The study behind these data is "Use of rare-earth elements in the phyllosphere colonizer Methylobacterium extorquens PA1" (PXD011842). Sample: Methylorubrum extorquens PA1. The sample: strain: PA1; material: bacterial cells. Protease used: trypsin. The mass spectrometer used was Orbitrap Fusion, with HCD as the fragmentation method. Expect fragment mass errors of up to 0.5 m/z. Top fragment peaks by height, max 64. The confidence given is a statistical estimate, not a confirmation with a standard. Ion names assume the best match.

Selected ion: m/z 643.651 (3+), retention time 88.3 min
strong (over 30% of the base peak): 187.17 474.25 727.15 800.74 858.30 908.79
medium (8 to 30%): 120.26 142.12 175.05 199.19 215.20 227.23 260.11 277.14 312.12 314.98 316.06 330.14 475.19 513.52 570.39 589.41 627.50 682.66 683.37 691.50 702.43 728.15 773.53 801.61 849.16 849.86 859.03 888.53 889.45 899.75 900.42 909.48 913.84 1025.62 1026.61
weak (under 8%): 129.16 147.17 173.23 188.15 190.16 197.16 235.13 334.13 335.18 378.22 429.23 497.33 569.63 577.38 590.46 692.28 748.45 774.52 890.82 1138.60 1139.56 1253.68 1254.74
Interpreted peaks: Imm-F (120.26); y1 (175.05); a2 (187.17); b2-H2O (197.16); b2 (215.20); b3-H2O (312.12); b3 (330.14); y4 (474.25); y4 M+1 (475.19); y9 2+ (513.52); y5 (589.41); y11 2+ (627.50); y12 2+ (691.50); y6 (702.43); y13 2+ (727.15); y7 (773.53); y7 M+1 (774.52); y14 2+ (800.74); y15-H2O 2+ (849.16); y15 2+ (858.30); y8 (888.53); y8 M+1 (889.45); y16 2+ (908.79); y9 (1025.62); y9 M+1 (1026.61); b10-NH3 (1139.56); y11 (1253.68)
Best match: ITDFAQDLHDALDGLER (prob. 99%)
PTMs: none
Theoretical neutral mass: 1927.9276 Da
Bond coverage: 13 of 16
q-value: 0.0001
Neutral mass: 1927.931 Da